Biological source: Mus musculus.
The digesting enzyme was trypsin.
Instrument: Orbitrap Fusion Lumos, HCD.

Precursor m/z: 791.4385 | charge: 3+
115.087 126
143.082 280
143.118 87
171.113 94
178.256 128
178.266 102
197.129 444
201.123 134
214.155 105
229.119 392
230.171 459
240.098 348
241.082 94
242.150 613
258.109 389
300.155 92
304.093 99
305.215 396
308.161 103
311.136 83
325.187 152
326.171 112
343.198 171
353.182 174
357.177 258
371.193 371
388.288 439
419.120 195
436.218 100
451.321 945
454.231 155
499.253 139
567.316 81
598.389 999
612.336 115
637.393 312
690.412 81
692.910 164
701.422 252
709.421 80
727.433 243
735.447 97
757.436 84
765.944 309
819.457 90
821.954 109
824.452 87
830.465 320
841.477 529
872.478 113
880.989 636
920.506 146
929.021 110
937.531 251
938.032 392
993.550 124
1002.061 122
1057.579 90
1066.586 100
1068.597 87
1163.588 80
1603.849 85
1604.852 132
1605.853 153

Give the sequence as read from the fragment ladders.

The 3+ precursor ion, m/z 791.4385, has neutral mass 2371.294 Da.

Stepping through the y ions from the C-terminus, beginning from water plus a proton (19.018):
y1 451.321: +432.303 = K(+304.21)
y2 598.389: +147.068 = F
y3 727.433: +129.044 = E
y4 841.477: +114.044 = N
What remains between the final y ion and the whole peptide (MH+)? 1530.82 = a gap, left open

b ions, from the N-terminus, starting at a proton (1.007):
b2 143.082: +142.075 = possibly A + A
b3 242.150: +99.068 = V
b4 371.193: +129.043 = E
b5 499.253: +128.060 = Q
b6 612.336: +113.083 = L/I

From b 612.336, y 841.477 and the neutral mass: 919.50 = a gap, left open

These singly charged ions give only part of the sequence: <142.075>VEQL<919.50>NEFK[TMTpro]. I and L are not distinguished.

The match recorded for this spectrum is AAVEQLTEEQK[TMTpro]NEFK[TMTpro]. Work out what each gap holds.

142.075 Da is AA, whose residues add up to 142.074.
919.50 Da is TEEQK[TMTpro], whose residues add up to 919.494.
Calculated mass 2371.288 Da; observed 2371.294 Da.

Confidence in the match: 99%
Peak assignments: 115.087 = a2, 143.082 = b2, 143.118 = int. AV-CO, 171.113 = int. AV, 201.123 = int. VE-CO, 214.155 = a3, 229.119 = int. VE, 240.098 = int. EQ-H2O, 242.150 = b3, 258.109 = int. EQ, 300.155 = int. AVE, 305.215 = whole tag, 343.198 = a4, 353.182 = b4-H2O, 357.177 = int. VEQ, 371.193 = b4, 451.321 = y1, 499.253 = b5, 598.389 = y2, 612.336 = b6, 637.393 = y5^2, 690.412 = int. EQK[TMTpro], 692.910 = y6-NH3^2, 701.422 = y6^2, 709.421 = y3-H2O, 727.433 = y3, 757.436 = y7-NH3^2, 765.944 = y7^2, 819.457 = int. EEQK[TMTpro], 821.954 = y8-NH3^2, 824.452 = y4-NH3, 830.465 = y8^2, 841.477 = y4, 872.478 = y9-NH3^2, 880.989 = y9^2, 929.021 = y10-NH3^2, 937.531 = y10^2, 938.032 = y10^2 13C